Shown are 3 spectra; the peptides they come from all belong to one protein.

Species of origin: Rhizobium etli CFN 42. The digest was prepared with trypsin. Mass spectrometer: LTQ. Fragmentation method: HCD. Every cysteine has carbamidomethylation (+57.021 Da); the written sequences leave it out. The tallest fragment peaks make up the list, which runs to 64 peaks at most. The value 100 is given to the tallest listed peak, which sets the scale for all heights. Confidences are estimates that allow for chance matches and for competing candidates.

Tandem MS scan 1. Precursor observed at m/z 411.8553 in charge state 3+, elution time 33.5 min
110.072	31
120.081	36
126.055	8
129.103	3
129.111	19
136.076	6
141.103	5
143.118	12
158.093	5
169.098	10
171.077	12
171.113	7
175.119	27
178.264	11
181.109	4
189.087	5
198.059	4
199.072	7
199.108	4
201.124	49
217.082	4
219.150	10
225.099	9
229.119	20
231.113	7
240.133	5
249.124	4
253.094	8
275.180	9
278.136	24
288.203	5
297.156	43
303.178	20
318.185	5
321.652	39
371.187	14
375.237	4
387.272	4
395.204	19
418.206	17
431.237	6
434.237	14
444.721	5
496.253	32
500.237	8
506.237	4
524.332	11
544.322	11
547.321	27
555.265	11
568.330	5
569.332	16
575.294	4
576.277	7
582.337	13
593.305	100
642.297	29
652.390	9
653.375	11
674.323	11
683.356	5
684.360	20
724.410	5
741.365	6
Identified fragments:
y1 +R: 175.119
y3 +GA: 303.178
y4 +D: 418.206
y5 +H: 555.265
y5 2+: 278.136
y6 +S: 642.297
y6 2+: 321.652
y7 +V: 741.365
y7 2+: 371.187
y8 2+ +F: 444.721
b2 +ES: 217.082
y1-NH3: 158.093
y9-H2O 2+: 500.237
b2-H2O: 199.072
a2: 189.087
immonium H: 110.072
immonium F: 120.081
ID: ESEFVSHDGAR
Assignment confidence: confident

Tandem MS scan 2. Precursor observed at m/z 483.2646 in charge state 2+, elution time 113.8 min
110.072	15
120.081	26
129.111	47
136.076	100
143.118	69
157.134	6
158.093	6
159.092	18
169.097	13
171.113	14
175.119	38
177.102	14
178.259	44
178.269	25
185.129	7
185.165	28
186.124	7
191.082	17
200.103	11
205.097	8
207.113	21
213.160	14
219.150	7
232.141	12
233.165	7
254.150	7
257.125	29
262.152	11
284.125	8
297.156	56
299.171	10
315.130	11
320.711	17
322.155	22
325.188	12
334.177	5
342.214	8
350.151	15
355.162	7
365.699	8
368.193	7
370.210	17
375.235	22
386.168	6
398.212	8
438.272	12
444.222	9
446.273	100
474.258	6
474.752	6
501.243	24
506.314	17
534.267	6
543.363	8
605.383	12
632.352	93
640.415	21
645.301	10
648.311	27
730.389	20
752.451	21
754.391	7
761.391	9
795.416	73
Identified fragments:
y1 +R: 175.119
y2 +S: 262.152
y3 +L: 375.235
y4 +A: 446.273
y5 +W: 632.352
y6 +Y: 795.416
y6 2+: 398.212
b2 +GI: 171.113
b3 +Y: 334.177
y1-NH3: 158.093
a2: 143.118
precursor-H2O 2+: 474.258
precursor-NH3 2+: 474.752
int AL-CO: 157.134
int AL: 185.129
int YW-CO: 322.155
int YW: 350.151
immonium Y: 136.076
immonium W: 159.092
ID: GIYWALSR
Assignment confidence: confident

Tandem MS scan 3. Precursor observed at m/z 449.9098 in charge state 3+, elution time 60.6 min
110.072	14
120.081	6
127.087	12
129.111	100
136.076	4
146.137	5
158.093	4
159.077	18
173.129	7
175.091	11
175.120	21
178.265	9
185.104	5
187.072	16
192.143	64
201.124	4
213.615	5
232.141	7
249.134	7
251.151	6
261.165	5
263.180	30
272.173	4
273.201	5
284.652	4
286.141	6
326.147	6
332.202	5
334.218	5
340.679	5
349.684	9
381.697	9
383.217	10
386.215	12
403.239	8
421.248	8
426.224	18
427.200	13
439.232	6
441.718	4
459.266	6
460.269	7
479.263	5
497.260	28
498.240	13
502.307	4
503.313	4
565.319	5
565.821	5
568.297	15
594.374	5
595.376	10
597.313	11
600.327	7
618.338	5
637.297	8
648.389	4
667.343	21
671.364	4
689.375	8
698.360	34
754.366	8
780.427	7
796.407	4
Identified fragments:
y1 +R: 175.120
y2 +G: 232.141
y3 2+ +H: 185.104
y4 +G: 426.224
y4 2+: 213.615
y5 +A: 497.260
y5 2+: 249.134
y6 +A: 568.297
y6 2+: 284.652
y8 +DI: 796.407
b3 +STH: 326.147
b4 +L: 439.232
b6 +LD: 667.343
b7 +I: 780.427
y1-NH3: 158.093
int HLLD: 479.263
immonium H: 110.072
ID: STHLLDIAAGHGR
Assignment confidence: confident

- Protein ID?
  Hydrolase protein (RHE_CH03134, Q2K5I6).

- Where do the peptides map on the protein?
  ESEFVSHDGAR (19-29), GIYWALSR (329-336), STHLLDIAAGHGR (418-430).

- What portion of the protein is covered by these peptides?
  The sequence coverage is 32 of 594 residues, equal to 5%.